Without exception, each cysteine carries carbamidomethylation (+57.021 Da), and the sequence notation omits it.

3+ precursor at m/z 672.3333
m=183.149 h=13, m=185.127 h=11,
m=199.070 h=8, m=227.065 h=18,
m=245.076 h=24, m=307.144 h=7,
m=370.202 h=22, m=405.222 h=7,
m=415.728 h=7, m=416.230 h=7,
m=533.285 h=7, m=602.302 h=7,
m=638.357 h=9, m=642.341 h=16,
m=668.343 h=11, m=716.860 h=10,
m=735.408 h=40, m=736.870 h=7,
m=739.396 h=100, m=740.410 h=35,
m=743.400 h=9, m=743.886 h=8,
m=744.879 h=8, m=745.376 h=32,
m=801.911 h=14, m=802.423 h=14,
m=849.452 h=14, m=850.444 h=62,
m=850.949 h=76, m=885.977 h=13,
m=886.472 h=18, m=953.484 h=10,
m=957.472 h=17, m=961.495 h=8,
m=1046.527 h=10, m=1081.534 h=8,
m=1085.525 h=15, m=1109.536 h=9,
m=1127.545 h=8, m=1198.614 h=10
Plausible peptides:
* EDAPIGPHLQSMPSEQIR(+10) (99%)
Calculated monoisotopic mass: 2013.9817 Da; Precursor error: -1.8 ppm; Matched intensity: 63%; Cleavages seen: 12 of 17; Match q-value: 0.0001; From protein: Eukaryotic translation initiation factor 3 subunit A (EIF3A, Q14152); Location: 503-520; Protein's organism: Homo sapiens; Stretches of unproven order: E1-D2, S11-M12, S14-I17
Peak assignments:
  739.396 y6
  850.949 y15 2+ isotope
  850.444 y15 2+
  745.376 y13 2+
  245.076 b2
  370.202 y6 2+
  227.065 b2-H2O
  957.472 y8
  642.341 y5
  1085.525 y9
  801.911 y14 2+
  668.343 y11 2+
  185.127 y1
  1198.614 y10
  716.860 y12 2+
  1127.545 b11-H2O
  736.870 y13-NH3 2+
  405.222 int IGPH

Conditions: In terms of species, the sample is from Homo sapiens. Triplex SILAC HEK293T, PP7-tagged RNA baits captured with PCP-3xFLAG on M2 FLAG beads; on-bead DTT reduction and trypsin digestion; 50 cm PepMap C18 nano-LC, 180 min gradient; Orbitrap Fusion. The digest was prepared with trypsin. The instrument in this experiment was Orbitrap Fusion; ions were fragmented by HCD.